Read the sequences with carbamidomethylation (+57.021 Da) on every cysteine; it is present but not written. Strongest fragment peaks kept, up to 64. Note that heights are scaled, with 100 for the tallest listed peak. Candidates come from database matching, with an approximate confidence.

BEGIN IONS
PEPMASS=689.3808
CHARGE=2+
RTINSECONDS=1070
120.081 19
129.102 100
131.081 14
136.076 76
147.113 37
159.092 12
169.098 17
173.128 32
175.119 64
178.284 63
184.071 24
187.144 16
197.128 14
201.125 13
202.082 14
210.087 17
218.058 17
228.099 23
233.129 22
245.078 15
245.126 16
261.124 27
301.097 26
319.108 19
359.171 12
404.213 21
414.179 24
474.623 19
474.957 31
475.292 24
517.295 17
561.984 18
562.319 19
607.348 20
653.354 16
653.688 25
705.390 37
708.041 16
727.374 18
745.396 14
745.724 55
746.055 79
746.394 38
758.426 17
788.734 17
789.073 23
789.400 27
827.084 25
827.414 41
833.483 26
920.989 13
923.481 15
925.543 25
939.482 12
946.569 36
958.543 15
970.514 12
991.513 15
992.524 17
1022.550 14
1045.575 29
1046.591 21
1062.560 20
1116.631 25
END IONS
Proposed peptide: GCTIIKPFNLSK
Confidence: 90%
PTMs: only the fixed ones | Chemical formula: C62H104N16O17S | Theoretical neutral mass: 1376.7486 Da | Precursor error: -1.1 ppm | Share of listed intensity explained: 21% | Cleavages seen: 6 of 11 | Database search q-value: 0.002 | Precursor neutral mass: 1376.747 Da | Residues whose order the peaks leave open: G1-C2, P7-S11
Marked peaks: 147.113 -> y1; 705.390 -> y6; 833.483 -> y7; 946.569 -> y8; 218.058 -> b2; 319.108 -> b3; 129.102 -> y1-H2O; 301.097 -> b3-H2O; 414.179 -> b4-H2O; 120.081 -> imm. F

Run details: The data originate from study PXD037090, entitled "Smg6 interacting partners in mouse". The sample was sourced from Mus musculus. Experimental condition: material: chromatoid body from testis; genotype: control (Smg6 floxed, Ngn3-Cre negative); extract: DDX4 immunoprecipitation (chromatoid body isolation). Proteolytic enzyme: trypsin. Fragment spectra were generated by HCD and measured on LTQ Orbitrap Elite.